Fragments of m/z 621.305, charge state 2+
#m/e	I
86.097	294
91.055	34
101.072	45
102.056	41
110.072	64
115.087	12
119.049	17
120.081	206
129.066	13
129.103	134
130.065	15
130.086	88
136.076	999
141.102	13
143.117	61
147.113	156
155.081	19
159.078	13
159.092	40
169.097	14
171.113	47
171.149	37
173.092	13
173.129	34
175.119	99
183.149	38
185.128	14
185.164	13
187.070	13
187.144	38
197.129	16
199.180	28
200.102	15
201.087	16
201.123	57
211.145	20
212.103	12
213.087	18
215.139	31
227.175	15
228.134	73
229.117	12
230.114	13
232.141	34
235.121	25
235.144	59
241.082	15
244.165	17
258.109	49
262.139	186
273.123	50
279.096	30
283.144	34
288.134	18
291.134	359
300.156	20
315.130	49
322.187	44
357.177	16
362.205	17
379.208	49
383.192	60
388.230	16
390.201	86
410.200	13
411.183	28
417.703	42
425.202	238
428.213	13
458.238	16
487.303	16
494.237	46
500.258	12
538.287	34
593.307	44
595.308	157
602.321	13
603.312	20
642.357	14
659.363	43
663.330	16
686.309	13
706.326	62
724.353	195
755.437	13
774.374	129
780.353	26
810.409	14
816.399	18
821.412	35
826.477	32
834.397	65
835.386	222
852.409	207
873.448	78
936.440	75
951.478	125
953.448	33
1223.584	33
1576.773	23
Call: (fo)-VYVQEGIYDK
Conf.: 0.75
Could also be: other, 0.25
Measured neutral mass: 1240.595 Da
Interpreted peaks:
86.097,imm L/I
101.072,imm Q
102.056,imm E
129.103,y1-H2O
130.086,y1-NH3
136.076,imm Y
143.117,int. GI-CO
147.113,y1
159.078,int. EG-CO
171.113,int. GI
187.070,int. EG
228.134,int. VQ
230.114,int. QE-CO
258.109,int. QE
262.139,y2
273.123,b2-H2O
279.096,int. YD
291.134,b2
300.156,int. EGI
315.130,int. QEG
357.177,int. VQE
362.205,a3
390.201,b3
417.703,y7-H2O²⁺
425.202,y3
428.213,int. QEGI
538.287,y4
595.308,y5
686.309,b6-H2O
724.353,y6
834.397,y7-H2O
835.386,y7-NH3
852.409,y7
951.478,y8

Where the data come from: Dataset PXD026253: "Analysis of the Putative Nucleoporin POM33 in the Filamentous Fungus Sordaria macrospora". The sample analysed here came from Sordaria macrospora. Mycelium grown 3 d in liquid BMM; anti-TagRFP-T immunoprecipitation on Protein G Dynabeads; SDS-PAGE, lanes cut into 4 pieces, tryptic in-gel digestion, C18 StageTips; nanoLC C18 94 min gradient, Q Exactive HF, top10 HCD DDA; MaxQuant LFQ. The sample: material: mycelium; medium: biomalt maize medium (BMM), liquid; time: 3 days growth; extract: anti-TagRFP-T pulldown, in-gel tryptic digest. The protease here was trypsin. The peptides were measured on Q Exactive HF. Note that fragments of known charge are reported as if singly charged.